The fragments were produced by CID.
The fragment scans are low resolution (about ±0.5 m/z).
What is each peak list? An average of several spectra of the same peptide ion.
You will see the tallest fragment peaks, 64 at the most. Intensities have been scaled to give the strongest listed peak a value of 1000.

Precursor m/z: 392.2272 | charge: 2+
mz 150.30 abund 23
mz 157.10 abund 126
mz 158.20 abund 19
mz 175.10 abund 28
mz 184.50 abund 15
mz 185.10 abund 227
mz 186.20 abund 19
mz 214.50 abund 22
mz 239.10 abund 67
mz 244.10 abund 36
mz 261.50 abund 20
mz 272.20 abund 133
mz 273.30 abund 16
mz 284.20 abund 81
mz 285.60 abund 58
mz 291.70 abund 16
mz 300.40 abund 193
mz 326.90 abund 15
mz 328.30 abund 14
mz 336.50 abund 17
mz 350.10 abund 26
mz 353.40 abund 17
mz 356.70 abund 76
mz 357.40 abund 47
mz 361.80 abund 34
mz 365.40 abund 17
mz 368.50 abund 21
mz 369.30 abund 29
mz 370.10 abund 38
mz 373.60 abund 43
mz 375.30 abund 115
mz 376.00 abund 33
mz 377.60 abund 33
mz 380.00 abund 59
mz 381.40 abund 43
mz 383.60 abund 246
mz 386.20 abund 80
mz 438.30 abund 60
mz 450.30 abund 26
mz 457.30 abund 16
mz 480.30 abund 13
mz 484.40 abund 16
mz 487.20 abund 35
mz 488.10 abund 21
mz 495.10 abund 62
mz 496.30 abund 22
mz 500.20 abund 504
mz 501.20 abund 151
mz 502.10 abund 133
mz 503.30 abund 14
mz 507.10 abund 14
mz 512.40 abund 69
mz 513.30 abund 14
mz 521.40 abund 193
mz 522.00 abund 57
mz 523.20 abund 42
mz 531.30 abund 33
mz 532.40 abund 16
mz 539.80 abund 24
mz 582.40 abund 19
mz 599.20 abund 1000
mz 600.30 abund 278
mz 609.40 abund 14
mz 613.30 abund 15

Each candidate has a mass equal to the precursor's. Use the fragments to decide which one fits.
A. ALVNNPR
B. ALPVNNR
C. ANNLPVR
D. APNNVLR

Candidate A.

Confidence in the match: almost certain, 99%
Fragment annotation: 157.10 is a2 or y1-H2O | 175.10 is y1 | 185.10 is b2 | 272.20 is y2 | 284.20 is b3 | 300.40 is y5(2+) | 356.70 is y6(2+) | 386.20 is y3 | 500.20 is y4 | 501.20 is y4 iso1 | 512.40 is b5 | 513.30 is b5 iso1 | 599.20 is y5 | 600.30 is y5 iso1